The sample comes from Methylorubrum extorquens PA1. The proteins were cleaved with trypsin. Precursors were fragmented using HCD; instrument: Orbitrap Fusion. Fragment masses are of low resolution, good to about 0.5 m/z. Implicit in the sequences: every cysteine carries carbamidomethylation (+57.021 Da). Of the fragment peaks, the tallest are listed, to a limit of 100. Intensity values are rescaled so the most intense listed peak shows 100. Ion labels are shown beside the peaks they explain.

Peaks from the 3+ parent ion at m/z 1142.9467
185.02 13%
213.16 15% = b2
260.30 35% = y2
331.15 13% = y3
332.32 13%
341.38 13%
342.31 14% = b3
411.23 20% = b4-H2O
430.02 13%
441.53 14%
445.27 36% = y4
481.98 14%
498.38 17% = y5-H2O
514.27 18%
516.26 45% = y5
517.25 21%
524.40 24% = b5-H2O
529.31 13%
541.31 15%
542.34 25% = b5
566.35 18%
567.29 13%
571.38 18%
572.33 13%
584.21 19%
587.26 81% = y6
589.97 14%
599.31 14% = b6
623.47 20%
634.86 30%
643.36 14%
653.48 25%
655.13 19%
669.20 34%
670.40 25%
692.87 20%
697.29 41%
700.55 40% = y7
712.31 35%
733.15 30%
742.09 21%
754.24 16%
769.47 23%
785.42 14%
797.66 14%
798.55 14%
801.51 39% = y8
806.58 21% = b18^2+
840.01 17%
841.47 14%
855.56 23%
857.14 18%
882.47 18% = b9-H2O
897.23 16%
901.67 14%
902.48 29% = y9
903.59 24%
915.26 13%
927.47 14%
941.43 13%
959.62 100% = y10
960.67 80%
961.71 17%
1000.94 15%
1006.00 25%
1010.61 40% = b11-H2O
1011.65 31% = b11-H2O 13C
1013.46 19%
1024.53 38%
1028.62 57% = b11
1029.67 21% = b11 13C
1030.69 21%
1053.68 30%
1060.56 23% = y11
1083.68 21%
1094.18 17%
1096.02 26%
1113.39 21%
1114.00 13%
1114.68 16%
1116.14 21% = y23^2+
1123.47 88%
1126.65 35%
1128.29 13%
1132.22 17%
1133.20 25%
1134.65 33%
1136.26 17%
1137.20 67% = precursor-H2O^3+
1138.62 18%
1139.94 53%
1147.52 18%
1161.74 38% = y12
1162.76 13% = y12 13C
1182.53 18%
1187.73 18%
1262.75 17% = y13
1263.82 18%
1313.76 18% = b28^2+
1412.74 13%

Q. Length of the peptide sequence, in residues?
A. Peptide length = 36 residues.

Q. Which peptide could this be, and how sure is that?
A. IVESLGATEGAPAAGSAEIIVDITTTGTTLAANALK [0.99]

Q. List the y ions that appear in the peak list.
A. y2, y3, y4, y5, y6, y7, y8, y9, y10, y11, y12, y13 and y23.

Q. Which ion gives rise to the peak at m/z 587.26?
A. Peak m/z 587.26 -> y6: the last 6 residues (AANALK), charge 1+.

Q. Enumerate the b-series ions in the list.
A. b2, b3, b5, b6, b11, b18 and b28.

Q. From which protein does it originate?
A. ATP phosphoribosyltransferase (hisG, A0A1P8QWN9), residues 159 to 194.